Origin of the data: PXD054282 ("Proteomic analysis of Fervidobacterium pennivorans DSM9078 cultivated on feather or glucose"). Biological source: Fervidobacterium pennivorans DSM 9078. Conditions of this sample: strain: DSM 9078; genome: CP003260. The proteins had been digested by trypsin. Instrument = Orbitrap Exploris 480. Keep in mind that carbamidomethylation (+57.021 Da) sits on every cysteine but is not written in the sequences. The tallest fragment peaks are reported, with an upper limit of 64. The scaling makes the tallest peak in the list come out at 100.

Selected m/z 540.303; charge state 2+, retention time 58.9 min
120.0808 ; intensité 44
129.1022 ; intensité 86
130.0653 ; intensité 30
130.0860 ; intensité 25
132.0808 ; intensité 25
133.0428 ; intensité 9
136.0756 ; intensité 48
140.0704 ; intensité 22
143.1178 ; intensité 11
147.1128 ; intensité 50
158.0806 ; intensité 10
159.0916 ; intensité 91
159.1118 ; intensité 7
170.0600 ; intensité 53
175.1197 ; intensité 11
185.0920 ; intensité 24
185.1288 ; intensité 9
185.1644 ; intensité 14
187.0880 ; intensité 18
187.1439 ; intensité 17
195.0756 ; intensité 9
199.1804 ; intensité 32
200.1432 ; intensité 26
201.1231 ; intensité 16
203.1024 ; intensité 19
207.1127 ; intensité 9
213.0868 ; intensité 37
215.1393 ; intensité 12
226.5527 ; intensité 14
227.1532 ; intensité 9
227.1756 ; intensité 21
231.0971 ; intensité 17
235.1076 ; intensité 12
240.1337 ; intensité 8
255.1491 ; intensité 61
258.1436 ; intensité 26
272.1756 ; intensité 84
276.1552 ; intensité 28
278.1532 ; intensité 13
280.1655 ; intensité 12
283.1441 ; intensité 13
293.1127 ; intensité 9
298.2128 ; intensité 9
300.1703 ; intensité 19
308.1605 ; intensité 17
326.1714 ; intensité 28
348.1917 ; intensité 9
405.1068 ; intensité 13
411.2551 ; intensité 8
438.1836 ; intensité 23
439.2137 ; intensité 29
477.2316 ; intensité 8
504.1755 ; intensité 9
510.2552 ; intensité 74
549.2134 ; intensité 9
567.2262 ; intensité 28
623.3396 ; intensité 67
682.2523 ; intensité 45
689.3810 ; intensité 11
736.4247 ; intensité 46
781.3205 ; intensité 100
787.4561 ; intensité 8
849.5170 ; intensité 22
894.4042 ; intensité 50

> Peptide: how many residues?
9 residues in total.

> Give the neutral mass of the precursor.
The m/z less the proton mass (1.00728), all multiplied by 2, is 1078.591 Da.

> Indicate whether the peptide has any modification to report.
Nope.

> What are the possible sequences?
ETLLIAYEK (confident)

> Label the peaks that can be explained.
147.1128 y1 | 276.1552 y2 | 439.2137 y3 | 510.2552 y4 | 623.3396 y5 | 736.4247 y6 | 231.0971 b2 | 129.1022 y1-H2O | 130.0860 y1-NH3 | 258.1436 y2-H2O | 213.0868 b2-H2O | 326.1714 b3-H2O | 203.1024 a2 | 298.2128 int LIA | 348.1917 int IAY | 477.2316 int IAYE | 136.0756 imm Y
Further peaks fit a co-eluting peptide: WLVDECMK (2+), giving 278.1532 y2 | 300.1703 b2 | 438.1836 y3 | 567.2262 y4 | 682.2523 y5 | 781.3205 y6 | 894.4042 y7